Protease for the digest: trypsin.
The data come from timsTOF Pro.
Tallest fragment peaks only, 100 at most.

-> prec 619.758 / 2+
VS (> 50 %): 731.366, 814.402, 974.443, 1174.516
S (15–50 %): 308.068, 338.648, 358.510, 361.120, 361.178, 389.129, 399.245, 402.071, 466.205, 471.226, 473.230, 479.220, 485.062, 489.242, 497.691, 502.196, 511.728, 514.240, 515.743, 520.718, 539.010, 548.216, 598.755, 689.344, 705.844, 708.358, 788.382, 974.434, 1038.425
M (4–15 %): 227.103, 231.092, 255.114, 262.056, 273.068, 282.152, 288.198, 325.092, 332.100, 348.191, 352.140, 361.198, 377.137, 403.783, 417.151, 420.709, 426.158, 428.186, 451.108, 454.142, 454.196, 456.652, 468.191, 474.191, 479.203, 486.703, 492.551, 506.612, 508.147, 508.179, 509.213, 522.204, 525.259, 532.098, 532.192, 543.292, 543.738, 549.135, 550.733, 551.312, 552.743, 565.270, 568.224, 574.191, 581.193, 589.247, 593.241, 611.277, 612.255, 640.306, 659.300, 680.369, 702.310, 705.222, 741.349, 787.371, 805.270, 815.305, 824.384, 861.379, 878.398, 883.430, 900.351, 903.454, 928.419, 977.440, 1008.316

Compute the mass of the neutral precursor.
Neutral mass: 1237.501 Da; formula: (m/z − 1.00728) × 2.

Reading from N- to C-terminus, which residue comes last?
Arginine, i.e. R.

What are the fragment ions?
361.178 y3 +ADR; 489.242 y4 +Q; 731.366 y6 +LE; 878.398 y7 +M[+15.9949]; 1038.425 y8 +C[+57.0215]; 361.120 b3 +AEC[+57.0215]; 508.147 b4 +M[+15.9949]; 471.226 y4-H2O; 814.402 y7-CH4SO; 861.379 y7-NH3; 974.434 y8-CH4SO

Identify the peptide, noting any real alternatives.
AEC[+57.0215]M[+15.9949]LEQADR (98%)

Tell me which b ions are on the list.
b3 and b4.

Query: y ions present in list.
y3, y4, y6, y7 and y8.